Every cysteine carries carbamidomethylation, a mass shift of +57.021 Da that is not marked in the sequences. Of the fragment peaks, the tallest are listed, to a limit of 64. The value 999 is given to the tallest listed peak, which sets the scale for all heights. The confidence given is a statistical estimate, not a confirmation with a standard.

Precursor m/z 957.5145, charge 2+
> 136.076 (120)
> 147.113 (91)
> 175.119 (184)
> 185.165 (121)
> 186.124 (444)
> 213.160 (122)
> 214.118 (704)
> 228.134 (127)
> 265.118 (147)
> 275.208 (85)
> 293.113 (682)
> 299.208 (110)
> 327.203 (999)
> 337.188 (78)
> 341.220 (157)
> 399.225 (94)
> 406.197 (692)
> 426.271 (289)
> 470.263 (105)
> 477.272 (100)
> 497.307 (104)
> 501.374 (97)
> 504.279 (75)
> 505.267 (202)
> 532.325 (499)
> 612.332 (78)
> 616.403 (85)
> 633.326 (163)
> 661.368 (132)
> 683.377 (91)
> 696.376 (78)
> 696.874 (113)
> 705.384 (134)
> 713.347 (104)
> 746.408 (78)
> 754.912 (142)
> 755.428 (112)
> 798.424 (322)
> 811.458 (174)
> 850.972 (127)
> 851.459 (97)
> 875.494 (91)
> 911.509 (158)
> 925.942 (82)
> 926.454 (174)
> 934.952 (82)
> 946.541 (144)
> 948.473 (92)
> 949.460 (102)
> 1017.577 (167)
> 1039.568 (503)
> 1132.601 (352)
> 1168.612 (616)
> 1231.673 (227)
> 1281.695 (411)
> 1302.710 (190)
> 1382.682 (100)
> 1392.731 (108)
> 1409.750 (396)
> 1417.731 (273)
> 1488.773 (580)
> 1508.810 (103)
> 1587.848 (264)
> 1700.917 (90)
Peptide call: YELVQIEGAIHEPIFR (prob. 99%)
PTMs: none
Chemical formula: C89H136N22O25
Calculated monoisotopic mass: 1913.0047 Da
Precursor error: +5.1 ppm
Cleavages seen: 11 of 15
From protein: DRBM domain-containing protein (PSYICH_LOCUS886, A0A9P0G787)
Location: 84-99
Organism: Psylliodes chrysocephalus
Assignments: {"immonium Y": 136.076, "y1": 175.119, "int. LV-CO": 185.165, "int. LV": 213.160, "int. VQ": 228.134, "a2": 265.118, "b2": 293.113, "int. LVQ": 341.220, "b3": 406.197, "int. ELVQ": 470.263, "a4": 477.272, "b4": 505.267, "y4": 532.325, "b5": 633.326, "y5": 661.368, "y12-H2O^2+": 696.376, "y12-NH3^2+": 696.874, "y12^2+": 705.384, "b6": 746.408, "y13^2+": 754.912, "y6": 798.424, "y14^2+": 811.458, "y7": 911.509, "y9": 1039.568, "y10": 1168.612, "y11": 1281.695, "b12": 1382.682, "y12-NH3": 1392.731, "y12": 1409.750, "y13": 1508.810}

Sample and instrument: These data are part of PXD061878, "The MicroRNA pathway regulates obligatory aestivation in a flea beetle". Sample: Psylliodes chrysocephalus. Sample details: material: whole body, adult females (pool of 4). Digestion protease: trypsin. Instrument used: Q Exactive. Fragmentation used: HCD.